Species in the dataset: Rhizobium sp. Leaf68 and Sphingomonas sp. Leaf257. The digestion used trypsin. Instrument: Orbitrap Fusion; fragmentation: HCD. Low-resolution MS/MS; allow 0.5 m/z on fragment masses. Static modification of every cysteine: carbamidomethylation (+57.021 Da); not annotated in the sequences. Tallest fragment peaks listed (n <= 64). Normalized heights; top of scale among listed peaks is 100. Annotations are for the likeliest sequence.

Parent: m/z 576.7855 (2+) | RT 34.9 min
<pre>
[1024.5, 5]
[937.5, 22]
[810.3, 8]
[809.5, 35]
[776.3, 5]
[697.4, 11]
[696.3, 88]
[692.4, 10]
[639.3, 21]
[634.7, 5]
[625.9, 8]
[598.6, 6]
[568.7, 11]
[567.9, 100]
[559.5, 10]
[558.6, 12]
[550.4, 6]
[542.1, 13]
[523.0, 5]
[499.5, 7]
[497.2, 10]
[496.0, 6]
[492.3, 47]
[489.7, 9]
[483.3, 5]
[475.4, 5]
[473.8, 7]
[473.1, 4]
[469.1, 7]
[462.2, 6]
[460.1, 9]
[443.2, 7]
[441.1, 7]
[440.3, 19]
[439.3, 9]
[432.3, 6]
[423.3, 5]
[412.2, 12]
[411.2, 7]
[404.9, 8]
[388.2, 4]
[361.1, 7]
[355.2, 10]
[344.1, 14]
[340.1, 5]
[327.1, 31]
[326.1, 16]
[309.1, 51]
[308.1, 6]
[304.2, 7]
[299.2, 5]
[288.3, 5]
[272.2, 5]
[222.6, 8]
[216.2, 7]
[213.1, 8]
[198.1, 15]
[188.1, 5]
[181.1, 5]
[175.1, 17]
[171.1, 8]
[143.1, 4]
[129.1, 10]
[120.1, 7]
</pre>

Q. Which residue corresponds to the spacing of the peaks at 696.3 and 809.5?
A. Measured gap 113.2 versus residue mass 113.1: a match to leucine or isoleucine (L/I).

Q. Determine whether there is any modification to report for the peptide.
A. None to report.

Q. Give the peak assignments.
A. y1 = 175.1; y2 = 304.2; y4 = 492.3; y5 = 639.3; y6 = 696.3; y7 = 809.5; y8 = 937.5; y9 = 1024.5; b2 = 216.2; b3 = 344.1; y3-NH3 = 388.2; b2-H2O = 198.1; b3-H2O = 326.1; b3-NH3 = 327.1; b4-H2O = 439.3; b4-NH3 = 440.3; b5-NH3 = 497.2; a2 = 188.1; p-H2O++ = 567.9; immonium F = 120.1; y6 M+1 = 697.4

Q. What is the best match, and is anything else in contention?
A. QSQLGFSTER
Posterior probability: 99%

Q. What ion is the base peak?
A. The ion p-H2O++ gives the peak at m/z 567.9; it corresponds to the whole peptide after loss of water.

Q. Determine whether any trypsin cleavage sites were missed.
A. The peptide contains none.

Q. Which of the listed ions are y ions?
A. y1, y2, y4, y5, y6, y7, y8 and y9.

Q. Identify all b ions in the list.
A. b2 and b3.